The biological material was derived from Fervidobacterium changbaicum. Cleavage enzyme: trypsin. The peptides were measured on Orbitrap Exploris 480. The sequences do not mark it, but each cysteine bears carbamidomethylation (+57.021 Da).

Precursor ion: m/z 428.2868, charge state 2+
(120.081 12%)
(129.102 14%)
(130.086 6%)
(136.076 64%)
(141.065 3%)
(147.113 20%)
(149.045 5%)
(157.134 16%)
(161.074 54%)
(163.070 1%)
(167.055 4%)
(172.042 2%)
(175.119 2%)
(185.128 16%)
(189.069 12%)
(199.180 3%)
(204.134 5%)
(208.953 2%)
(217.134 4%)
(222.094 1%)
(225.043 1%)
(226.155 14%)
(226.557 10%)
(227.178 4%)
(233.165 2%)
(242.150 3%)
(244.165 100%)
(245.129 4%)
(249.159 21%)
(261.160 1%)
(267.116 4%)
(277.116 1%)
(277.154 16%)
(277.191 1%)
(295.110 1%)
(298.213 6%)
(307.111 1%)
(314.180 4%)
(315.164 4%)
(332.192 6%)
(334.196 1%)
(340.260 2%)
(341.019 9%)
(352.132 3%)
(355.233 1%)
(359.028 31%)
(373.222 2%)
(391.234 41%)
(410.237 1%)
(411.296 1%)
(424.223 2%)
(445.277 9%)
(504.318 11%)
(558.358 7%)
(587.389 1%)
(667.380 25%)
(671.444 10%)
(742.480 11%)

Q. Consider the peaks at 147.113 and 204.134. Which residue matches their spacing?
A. Peak-to-peak difference 57.021; matches glycine (G), residue mass 57.021.

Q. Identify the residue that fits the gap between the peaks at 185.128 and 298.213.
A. A residue mass of 113.084, that of leucine or isoleucine (L/I), matches the observed gap of 113.085.

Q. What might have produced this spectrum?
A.
  IALLLQGK (prob. 0.99)

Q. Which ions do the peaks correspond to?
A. 129.102 -> y1-H2O; 130.086 -> y1-NH3; 147.113 -> y1; 157.134 -> a2; 185.128 -> b2; 204.134 -> y2; 298.213 -> b3; 314.180 -> y3-H2O; 315.164 -> y3-NH3; 332.192 -> y3; 411.296 -> b4; 445.277 -> y4; 558.358 -> y5; 671.444 -> y6; 742.480 -> y7